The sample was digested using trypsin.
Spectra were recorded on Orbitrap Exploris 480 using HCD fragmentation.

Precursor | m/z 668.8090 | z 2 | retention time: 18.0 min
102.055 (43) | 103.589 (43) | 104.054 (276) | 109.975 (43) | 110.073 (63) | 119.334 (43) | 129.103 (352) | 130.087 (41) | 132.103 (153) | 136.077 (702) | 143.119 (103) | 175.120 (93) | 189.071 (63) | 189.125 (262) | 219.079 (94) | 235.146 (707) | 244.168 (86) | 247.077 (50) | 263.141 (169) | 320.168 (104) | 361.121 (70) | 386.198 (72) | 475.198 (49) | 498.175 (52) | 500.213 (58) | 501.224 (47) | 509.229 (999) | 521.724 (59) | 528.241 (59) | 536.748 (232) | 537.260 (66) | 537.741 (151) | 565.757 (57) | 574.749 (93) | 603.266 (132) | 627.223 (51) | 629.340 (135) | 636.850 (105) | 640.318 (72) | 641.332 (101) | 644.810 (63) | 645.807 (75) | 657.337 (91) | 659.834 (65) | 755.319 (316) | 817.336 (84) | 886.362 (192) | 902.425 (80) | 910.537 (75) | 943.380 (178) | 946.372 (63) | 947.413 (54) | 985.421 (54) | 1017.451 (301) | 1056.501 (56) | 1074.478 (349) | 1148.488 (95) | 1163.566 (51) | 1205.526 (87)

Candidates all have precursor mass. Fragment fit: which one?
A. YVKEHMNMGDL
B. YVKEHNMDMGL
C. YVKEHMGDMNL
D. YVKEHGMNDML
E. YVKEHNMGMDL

Final answer: B, YVKEHNMDMGL.

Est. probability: 99%
Fragment annotation: b8^2 509.229, a2 235.146, immonium Y 136.077, y9 1074.478, b8 1017.451, immonium M 104.054, y2 189.125, b2 263.141, y1 132.103, y9^2 537.741, a5 629.340, b10^2 603.266, y3 320.168, b9 1148.488, MD-CO internal 219.079, b9^2 574.749, b5 657.337, b10 1205.526, y7 817.336, b7 902.425, b5-NH3 640.318, b6^2 386.198, NMD internal 361.121, MG internal 189.071, y8 946.372, immonium H 110.073, MD internal 247.077, immonium E 102.055